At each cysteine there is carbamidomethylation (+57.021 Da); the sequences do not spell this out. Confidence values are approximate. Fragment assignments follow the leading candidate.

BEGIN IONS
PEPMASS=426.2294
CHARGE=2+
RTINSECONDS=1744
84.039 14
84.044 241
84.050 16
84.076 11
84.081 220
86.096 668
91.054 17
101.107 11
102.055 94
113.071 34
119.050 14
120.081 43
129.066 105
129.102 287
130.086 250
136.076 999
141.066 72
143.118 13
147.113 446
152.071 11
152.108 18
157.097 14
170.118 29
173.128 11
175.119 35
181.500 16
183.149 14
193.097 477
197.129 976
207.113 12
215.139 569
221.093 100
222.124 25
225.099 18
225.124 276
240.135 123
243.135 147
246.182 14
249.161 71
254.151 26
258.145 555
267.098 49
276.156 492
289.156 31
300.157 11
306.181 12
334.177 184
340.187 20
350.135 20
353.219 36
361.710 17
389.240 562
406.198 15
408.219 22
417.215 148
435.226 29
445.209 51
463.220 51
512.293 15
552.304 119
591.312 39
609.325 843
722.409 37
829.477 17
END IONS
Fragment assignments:
mz,ion
147.113,y(1)+ +K
276.156,y(2)+ +E
389.240,y(3)+ +I
552.304,y(4)+ +Y
609.325,y(5)+ +G
722.409,y(6)+ +L
361.710,y(6)++
243.135,b(2)+ +EL
300.157,b(3)+ +G
463.220,b(4)+ +Y
129.102,y(1)-H2O+
130.086,y(1)-NH3+
258.145,y(2)-H2O+
591.312,y(5)-H2O+
225.124,b(2)-H2O+
445.209,b(4)-H2O+
102.055,a(1)+
215.139,a(2)+
435.226,a(4)+
193.097,internal GY-CO
221.093,internal GY
334.177,internal LGY
406.198,internal YIE
84.044,immonium E-H2O
84.081,immonium K-NH3
86.096,immonium L/I
101.107,immonium K
136.076,immonium Y
Matches:
- ELGYIEK (very high, 99%)
Formula: C39H62N8O13
Backbone bonds with an ion: 6 of 6
Protein's organism: Pisum sativum

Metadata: Derived from Lathyrus oleraceus. Recorded for this sample: material: chloroplast membrane fraction; extract: sucrose gradient membrane fraction, in-gel tryptic digest. The sample was digested using trypsin. Acquired on Orbitrap Eclipse.